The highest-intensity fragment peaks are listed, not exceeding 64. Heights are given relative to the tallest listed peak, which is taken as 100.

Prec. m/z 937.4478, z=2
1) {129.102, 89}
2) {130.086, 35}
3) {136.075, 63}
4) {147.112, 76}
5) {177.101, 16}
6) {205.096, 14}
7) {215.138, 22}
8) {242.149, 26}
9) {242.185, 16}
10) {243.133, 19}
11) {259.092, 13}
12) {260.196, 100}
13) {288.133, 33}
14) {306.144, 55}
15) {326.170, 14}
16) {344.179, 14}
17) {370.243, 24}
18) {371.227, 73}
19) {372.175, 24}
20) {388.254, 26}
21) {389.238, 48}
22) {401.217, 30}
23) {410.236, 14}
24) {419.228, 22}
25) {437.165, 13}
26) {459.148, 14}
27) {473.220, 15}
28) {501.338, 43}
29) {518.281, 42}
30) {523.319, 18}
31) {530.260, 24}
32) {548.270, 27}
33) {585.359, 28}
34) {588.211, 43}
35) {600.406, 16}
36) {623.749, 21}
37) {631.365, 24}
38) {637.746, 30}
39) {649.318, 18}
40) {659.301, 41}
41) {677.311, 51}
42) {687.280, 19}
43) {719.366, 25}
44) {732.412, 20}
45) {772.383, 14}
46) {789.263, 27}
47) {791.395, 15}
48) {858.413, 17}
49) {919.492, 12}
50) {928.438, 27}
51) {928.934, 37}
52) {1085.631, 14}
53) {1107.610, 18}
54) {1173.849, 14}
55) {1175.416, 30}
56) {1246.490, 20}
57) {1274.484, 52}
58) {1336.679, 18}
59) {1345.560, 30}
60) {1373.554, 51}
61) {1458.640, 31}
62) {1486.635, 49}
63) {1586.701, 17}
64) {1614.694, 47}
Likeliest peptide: ASYDTNDSGGNAVVLQLK plus a sodium ion in place of a proton (+21.982 Da), site not determined
ID confidence: high
Organism: Sparus aurata; Measured neutral mass: 1872.881 Da
Fragment matches:
m/z 147.112: y1
m/z 260.196: y2
m/z 388.254: y3
m/z 501.338: y4
m/z 600.406: y5
m/z 1085.631: y11
m/z 1336.679: y13
m/z 719.366: y14(2+)
m/z 858.413: y16(2+)
m/z 437.165: b4
m/z 789.263: b7
m/z 1175.416: b12
m/z 1274.484: b13
m/z 1373.554: b14
m/z 1486.635: b15
m/z 1614.694: b16
m/z 129.102: y1-H2O
m/z 130.086: y1-NH3
m/z 242.185: y2-H2O
m/z 370.243: y3-H2O
m/z 371.227: y3-NH3
m/z 1246.490: a13
m/z 1345.560: a14
m/z 1458.640: a15
m/z 1586.701: a16
m/z 928.438: p-H2O(2+)
m/z 928.934: p-NH3(2+)
m/z 242.149: internal-LQ
m/z 136.075: imm Y

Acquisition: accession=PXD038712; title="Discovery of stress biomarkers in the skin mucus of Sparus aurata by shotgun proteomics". The material is from Sparus aurata. Experimental condition: material: skin mucus; treatment: hypoxia. Digestion of the proteins employed trypsin. Recorded on Q Exactive.